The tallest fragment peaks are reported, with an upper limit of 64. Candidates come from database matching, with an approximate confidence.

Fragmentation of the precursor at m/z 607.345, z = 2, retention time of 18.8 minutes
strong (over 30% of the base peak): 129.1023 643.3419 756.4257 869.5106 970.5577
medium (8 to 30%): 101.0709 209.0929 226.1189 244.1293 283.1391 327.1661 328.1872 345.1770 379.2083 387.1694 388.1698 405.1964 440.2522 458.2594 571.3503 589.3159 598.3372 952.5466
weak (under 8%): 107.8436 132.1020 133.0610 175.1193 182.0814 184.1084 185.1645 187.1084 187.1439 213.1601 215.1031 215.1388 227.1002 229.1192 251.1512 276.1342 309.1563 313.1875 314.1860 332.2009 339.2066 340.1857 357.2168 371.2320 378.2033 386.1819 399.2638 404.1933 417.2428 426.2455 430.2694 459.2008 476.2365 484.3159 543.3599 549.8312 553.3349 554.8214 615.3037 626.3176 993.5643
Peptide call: DKTILPEIER
Reliability: high
Mods: none | Calculated monoisotopic mass: 1212.6714 Da | Matched intensity: 61% | Bond coverage: 7 of 9 | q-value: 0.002 | Protein: Ribosome-recycling factor (frr, A0A1M6B384) | Position in protein: 72-81 | Neutral mass: 1212.675 Da
Assignments: 175.1193 -> y(1) | 187.1439 -> internal TI-CO | 215.1388 -> internal TI | 226.1189 -> b(2)-H2O | 227.1002 -> b(2)-NH3 | 244.1293 -> b(2) | 327.1661 -> b(3)-H2O | 340.1857 -> internal LPE | 345.1770 -> b(3) | 417.2428 -> y(3) | 430.2694 -> a(4) | 440.2522 -> b(4)-H2O | 458.2594 -> b(4) | 549.8312 -> y(9)++ | 553.3349 -> b(5)-H2O | 571.3503 -> b(5) | 598.3372 -> parent-H2O++ | 626.3176 -> y(5)-NH3 | 643.3419 -> y(5) | 756.4257 -> y(6) | 869.5106 -> y(7) | 952.5466 -> y(8)-H2O | 970.5577 -> y(8)

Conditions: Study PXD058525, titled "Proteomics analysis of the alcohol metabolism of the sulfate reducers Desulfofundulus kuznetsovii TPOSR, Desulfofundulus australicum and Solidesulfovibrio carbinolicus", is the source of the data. Label-free proteomics of sulfate-reducing bacteria grown on different alcohols as electron donors, with lactate as a non-alcohol control, to identify the alcohol dehydrogenases and aldehyde oxidoreductases used. Desulfofundulus kuznetsovii TPOSR was grown on methanol, ethanol, propanediols, butanol, pentanol and heptanol, with and without cobalt and vitamin B12. Desulfofundulus australicum and Solidesulfovibrio carbinolicus were grown on methanol, ethanol and lactate, in biological triplicates. Recorded for this sample: organism: Desulfofundulus kuznetsovii; strain: TPOSR; material: cells; genotype: wild type; treatment: electron donor: lactate (control); dose: 20 mM; time: mid-exponential phase; setting: 55 °C. The digest was prepared with trypsin. Acquisition details: instrument Orbitrap Exploris 480, fragmentation HCD.